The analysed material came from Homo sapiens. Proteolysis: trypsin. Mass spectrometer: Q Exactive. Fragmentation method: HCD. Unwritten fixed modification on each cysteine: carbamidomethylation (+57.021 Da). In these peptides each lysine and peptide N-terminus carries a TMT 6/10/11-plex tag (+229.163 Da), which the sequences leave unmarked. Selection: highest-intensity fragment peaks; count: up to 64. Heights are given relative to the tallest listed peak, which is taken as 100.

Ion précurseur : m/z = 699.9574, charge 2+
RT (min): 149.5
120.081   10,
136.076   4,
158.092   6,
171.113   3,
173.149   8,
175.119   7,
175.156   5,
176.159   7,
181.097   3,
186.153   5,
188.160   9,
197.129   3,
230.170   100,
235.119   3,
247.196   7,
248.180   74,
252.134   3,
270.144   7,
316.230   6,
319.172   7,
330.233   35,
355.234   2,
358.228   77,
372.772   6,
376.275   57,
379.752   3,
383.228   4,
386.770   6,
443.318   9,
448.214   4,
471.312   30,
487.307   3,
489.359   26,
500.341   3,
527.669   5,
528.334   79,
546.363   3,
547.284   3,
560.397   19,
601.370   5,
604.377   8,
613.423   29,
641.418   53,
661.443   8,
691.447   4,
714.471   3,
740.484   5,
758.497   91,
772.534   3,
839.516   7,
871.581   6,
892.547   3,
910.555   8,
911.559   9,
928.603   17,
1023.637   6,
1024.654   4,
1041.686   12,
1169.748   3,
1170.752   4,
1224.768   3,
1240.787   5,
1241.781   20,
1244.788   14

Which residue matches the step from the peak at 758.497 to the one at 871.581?
The gap is 113.084, which matches leucine or isoleucine (L/I), residue mass 113.084.

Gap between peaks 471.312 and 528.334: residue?
The separation is 57.022, consistent with glycine (G) at residue mass 57.021.

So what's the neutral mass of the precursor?
With 1.00728 as the proton mass, (m/z − 1.00728) × 2 = 1397.900 Da.

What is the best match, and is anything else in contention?
QLGLPTALK
Certainty: almost certain, 99%

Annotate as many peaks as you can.
230.170 is cleaved tag | 758.497 is y5 | 528.334 is b3 | 358.228 is b1 | 376.275 is y1 | 641.418 is b4 | 330.233 is a1 | 471.312 is b2 | 613.423 is a4 | 489.359 is y2 | 560.397 is y3 | 928.603 is y7 | 1041.686 is y8 | 443.318 is a2 | 661.443 is y4 | 910.555 is b7 | 839.516 is b6 | 270.144 is PTA internal | 871.581 is y6 | 1023.637 is b8 | 740.484 is y5-H2O | 691.447 is prec-NH3^2 | 1024.654 is y8-NH3 | 383.228 is LPTA internal | 252.134 is PTA-H2O internal | 379.752 is y5^2 | 892.547 is b7-H2O | 500.341 is a3 | 171.113 is LG internal

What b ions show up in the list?
b1, b2, b3, b4, b6, b7 and b8.

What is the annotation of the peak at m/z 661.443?
The ion y4 gives the peak at m/z 661.443; it corresponds to the last 4 residues (TALK), charge 1+.

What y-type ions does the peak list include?
y1, y2, y3, y4, y5, y6, y7 and y8.